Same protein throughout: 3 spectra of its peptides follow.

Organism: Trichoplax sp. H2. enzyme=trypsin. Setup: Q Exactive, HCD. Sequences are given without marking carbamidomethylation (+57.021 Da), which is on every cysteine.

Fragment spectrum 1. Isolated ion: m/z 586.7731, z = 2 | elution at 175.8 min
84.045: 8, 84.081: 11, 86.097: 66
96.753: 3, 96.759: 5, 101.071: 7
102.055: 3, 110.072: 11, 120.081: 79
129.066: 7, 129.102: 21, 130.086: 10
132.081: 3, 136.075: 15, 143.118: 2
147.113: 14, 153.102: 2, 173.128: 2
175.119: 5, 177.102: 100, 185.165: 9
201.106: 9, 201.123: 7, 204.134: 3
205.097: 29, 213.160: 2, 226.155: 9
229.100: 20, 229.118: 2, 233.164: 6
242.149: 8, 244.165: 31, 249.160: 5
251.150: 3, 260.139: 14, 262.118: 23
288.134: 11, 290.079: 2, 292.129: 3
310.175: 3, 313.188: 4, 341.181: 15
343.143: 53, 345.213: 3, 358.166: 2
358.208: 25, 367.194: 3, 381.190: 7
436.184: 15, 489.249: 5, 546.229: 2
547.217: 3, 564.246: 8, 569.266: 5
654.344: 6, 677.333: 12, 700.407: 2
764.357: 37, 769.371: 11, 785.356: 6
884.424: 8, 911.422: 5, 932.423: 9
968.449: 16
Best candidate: GFGFSLQCEK
ID confidence: 99%
Labelled peaks:
  177.102 a2
  120.081 immonium F
  86.097 immonium L/I
  764.357 y6
  205.097 b2
  262.118 b3
  129.102 y1-H2O
  968.449 y8
  436.184 y3
  147.113 y1
  677.333 y5
  84.081 immonium K-NH3
  130.086 y1-NH3
  564.246 y4
  84.045 immonium E-H2O
  101.071 immonium Q
  201.123 SL internal
  911.422 y7
  547.217 y4-NH3
  292.129 GFS internal
  102.055 immonium E
  290.079 CE internal
  173.128 SL-CO internal
  546.229 y4-H2O
Likely co-fragmented peptide: AGLYDLSSYGK (2+, m/z 587.30): b2 129.066, y2 204.134, b3 242.149, y3 367.194, y6 654.344, y7 769.371

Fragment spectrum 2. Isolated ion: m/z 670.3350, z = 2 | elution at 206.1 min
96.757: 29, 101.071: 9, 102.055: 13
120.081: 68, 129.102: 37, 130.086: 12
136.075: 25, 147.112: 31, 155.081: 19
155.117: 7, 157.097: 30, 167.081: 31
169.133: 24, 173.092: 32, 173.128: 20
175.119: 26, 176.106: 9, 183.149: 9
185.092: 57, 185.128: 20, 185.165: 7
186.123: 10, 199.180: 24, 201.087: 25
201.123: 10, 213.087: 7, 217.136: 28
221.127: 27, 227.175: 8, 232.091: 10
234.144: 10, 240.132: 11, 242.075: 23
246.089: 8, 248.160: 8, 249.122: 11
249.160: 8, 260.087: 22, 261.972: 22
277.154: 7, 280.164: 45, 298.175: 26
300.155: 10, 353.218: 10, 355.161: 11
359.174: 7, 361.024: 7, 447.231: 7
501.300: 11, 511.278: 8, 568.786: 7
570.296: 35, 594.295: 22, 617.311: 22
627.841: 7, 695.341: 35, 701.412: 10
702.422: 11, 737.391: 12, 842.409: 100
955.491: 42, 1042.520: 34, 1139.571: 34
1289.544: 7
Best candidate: AEPSIFTFNGTR
ID confidence: 99%
Labelled peaks:
  842.409 y7
  120.081 immonium F
  280.164 PSI-H2O internal
  955.491 y8
  570.296 y10++
  695.341 y6
  1042.520 y9
  1139.571 y10
  173.092 a2
  298.175 PSI internal
  175.119 y1
  201.087 b2
  594.295 y5
  102.055 immonium E
  447.231 y4

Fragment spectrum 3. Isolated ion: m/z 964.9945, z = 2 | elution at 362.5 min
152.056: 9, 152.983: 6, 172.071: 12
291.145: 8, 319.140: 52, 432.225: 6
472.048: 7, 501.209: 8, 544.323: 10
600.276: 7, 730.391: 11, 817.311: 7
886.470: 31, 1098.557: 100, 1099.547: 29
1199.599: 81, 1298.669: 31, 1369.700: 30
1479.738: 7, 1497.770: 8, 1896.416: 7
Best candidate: GNFIQAVTPDGVADQAGLR
ID confidence: 99%
Labelled peaks:
  1098.557 y11
  1199.599 b12
  319.140 b3
  1298.669 y13
  886.470 y9
  1369.700 y14
  172.071 b2
  730.391 b7
  544.323 y5
  291.145 a3
  1497.770 y15
  1479.738 y15-H2O
  432.225 b4

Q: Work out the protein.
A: PDZ domain-containing protein (TRIADDRAFT_52081, B3RLQ2, Trichoplax adhaerens).

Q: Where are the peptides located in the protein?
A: AEPSIFTFNGTR (220-231), GFGFSLQCEK (407-416), GNFIQAVTPDGVADQAGLR (420-438).

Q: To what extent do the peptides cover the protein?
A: 41 out of 531 residues (8%).